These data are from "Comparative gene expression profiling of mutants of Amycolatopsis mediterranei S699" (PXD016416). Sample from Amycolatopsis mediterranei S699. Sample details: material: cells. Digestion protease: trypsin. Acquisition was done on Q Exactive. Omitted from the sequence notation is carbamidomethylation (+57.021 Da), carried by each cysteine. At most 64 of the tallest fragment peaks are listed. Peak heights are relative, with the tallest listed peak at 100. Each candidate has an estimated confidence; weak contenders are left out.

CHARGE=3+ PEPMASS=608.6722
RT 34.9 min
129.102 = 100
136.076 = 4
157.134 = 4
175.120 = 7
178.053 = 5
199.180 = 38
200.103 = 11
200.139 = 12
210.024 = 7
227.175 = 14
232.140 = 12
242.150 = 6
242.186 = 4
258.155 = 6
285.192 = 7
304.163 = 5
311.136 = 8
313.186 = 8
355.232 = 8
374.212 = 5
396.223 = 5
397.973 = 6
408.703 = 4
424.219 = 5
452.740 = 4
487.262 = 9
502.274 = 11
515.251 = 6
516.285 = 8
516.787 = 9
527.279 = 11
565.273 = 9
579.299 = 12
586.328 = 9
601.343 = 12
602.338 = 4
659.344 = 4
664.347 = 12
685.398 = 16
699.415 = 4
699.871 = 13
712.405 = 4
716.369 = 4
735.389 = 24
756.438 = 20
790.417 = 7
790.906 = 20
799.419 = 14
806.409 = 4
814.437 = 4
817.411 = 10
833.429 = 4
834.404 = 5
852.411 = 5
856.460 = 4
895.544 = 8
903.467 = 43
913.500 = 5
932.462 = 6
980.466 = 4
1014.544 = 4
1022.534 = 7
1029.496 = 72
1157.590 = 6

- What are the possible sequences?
  LLQAAGLKPDTDVQAQR (firm, 99%)

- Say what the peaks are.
  175.120 = y1; 199.180 = a2; 200.103 = int QA; 227.175 = b2; 242.150 = int LQ; 242.186 = int LK; 313.186 = int LQA; 355.232 = b3; 374.212 = y3; 502.274 = y4; 515.251 = y9(2+); 579.299 = y10(2+); 601.343 = y5; 664.347 = y12(2+); 699.871 = y13(2+); 716.369 = y6; 735.389 = y14(2+); 790.417 = y15-18(2+); 790.906 = y15-17(2+); 799.419 = y15(2+); 817.411 = y7; 1029.496 = y9; 1157.590 = y10

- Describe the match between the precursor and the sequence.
  The calculated m/z is 608.6706, so the error is +2.6 ppm.

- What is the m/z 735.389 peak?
  Peak m/z 735.389 -> y14(2+): the last 14 residues (AAGLKPDTDVQAQR), charge 2+.

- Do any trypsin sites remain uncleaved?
  Zero.